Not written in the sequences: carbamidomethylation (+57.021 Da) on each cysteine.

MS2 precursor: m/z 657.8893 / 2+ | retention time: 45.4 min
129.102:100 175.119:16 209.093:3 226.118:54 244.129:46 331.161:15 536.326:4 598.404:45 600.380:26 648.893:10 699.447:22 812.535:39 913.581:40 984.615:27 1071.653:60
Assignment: DKSATLTPVVRK
Confidence in the match: near certain, 99%
Modified residues: none
Error: -2.0 ppm
Bonds covered: 7 of 11
Protein match: 23S rRNA (guanosine-2'-O-)-methyltransferase RlmB (rlmB, Q88DE7)
Species: Pseudomonas putida
Measured neutral mass: 1313.764 Da
Fragment annotation: 129.102: y1-H2O, 226.118: b2-H2O, 244.129: b2, 331.161: b3, 536.326: y10 2+, 598.404: y5, 600.380: y11 2+, 699.447: y6, 812.535: y7, 913.581: y8, 984.615: y9, 1071.653: y10

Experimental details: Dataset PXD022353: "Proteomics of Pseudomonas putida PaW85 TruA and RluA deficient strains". The origin of the sample is Pseudomonas putida KT2440. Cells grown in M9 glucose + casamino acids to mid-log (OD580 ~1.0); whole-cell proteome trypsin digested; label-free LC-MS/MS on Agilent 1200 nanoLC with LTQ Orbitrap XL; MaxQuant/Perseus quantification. Sample conditions: strain: PaW85 (KT2440 isogenic); material: whole cells; genotype: wild type; medium: M9 glucose + casamino acids; time: mid-log phase. Protein cleavage by trypsin. MS used: LTQ Orbitrap XL.